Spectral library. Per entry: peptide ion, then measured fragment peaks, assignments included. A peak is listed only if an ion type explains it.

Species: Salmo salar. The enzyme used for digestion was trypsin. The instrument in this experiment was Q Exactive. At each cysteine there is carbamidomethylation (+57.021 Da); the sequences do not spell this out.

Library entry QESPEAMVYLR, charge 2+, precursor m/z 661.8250
1065.544 (81) y9
978.509 (100) y8
881.459 (36) y7
863.440 (7) y7-H2O
854.369 (7) b8-H2O
752.412 (83) y6
681.374 (35) y5
652.818 (24) parent-H2O++
554.208 (7) b5-NH3
550.333 (27) y4
451.265 (27) y3
425.163 (7) b4-NH3
327.129 (29) b3-H2O
298.141 (34) internal PEA
288.202 (12) y2
240.097 (49) b2-H2O
230.113 (28) a2
227.102 (45) internal PE
175.119 (34) y1
Conf.: near certain

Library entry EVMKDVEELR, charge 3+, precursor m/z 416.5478
888.480 (10) y7
760.382 (80) y6
742.375 (14) y6-H2O
684.342 (15) b6-H2O
645.354 (38) y5
585.270 (84) b5-H2O
546.288 (76) y4
528.278 (38) y4-H2O
510.264 (12) y8++
444.741 (11) y7++
436.233 (11) y7-NH3++
399.234 (38) y3-H2O
375.168 (21) internal MKD
342.150 (9) b3-H2O
288.202 (100) y2
271.176 (16) y2-NH3
260.142 (20) internal MK
244.129 (13) internal KD
201.123 (35) a2
175.119 (71) y1
158.092 (25) y1-NH3
Conf.: near certain